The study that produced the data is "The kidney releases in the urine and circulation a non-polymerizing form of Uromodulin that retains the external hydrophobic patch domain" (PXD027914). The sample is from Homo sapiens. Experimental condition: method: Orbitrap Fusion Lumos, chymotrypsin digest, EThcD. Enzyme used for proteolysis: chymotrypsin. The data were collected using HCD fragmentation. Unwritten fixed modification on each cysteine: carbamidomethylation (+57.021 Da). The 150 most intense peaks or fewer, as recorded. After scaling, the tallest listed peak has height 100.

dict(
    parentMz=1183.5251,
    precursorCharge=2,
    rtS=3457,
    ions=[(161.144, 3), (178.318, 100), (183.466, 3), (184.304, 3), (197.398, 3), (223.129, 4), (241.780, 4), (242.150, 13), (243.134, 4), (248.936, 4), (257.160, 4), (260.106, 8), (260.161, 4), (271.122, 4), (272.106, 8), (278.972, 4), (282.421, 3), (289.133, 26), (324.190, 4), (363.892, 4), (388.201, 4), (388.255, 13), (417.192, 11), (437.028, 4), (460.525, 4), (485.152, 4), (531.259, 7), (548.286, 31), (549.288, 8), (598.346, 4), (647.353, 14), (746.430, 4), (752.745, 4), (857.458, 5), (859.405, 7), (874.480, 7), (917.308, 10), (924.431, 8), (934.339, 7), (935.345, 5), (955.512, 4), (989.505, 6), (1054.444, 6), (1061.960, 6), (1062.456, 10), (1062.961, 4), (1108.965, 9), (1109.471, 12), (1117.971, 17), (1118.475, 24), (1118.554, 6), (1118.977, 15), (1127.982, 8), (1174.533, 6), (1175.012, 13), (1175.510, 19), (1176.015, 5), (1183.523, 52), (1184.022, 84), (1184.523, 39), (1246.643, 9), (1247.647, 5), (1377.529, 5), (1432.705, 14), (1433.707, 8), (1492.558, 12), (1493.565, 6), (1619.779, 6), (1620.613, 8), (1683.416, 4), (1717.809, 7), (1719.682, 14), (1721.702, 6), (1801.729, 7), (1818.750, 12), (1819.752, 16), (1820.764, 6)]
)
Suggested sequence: GSVCDDNWGEKEDQVVCKQL - near certain, 99%
Modifications: only the fixed ones | Formula: C97H152N28O37S2 | Share of listed intensity explained: 74% | Bonds covered: 13 of 19 | Measured neutral mass: 2365.036 Da | Order not fixed by the main ion series: G1-V3, C4-D5, D6-W8, G9-E10
Ions assigned: 1184.02 parent++ 13C, 1183.52 parent++, 1184.52 parent++ 13C2, 548.29 y4, 289.13 internal CK, 1118.48 b19++ 13C, 1175.51 parent-NH3++ 13C, 1117.97 b19++, 1819.75 b16 13C, 1118.98 b19++ 13C2, 1719.68 b15, 1432.71 y12, 647.35 y5, 1175.01 parent-NH3++, 242.15 y2-H2O, 388.26 y3, 1492.56 b13, 1818.75 b16, 1109.47 b19-H2O++ 13C, 417.19 internal CKQ, 1062.46 y17++ 13C, 917.31 b8-NH3, 1246.64 y10, 1108.97 b19-H2O++, 260.11 internal VC, 1433.71 y12 13C, 549.29 y4 13C, 1620.61 b14, 924.43 y15++, 934.34 b8, 874.48 y7, 531.26 y4-NH3, 1801.73 b16-NH3, 1493.57 b13 13C, 1820.76 b16 13C2, 1061.96 y17++, 989.51 y8, 1118.55 y9, 1176.02 parent-NH3++ 13C2, 857.46 y7-NH3, 1377.53 b12, 1247.65 y10 13C, 935.35 b8 13C, 1062.96 y17++ 13C2, 260.16 y2, 388.20 internal VCK, 257.16 internal KQ, 243.13 y2-NH3, 746.43 y6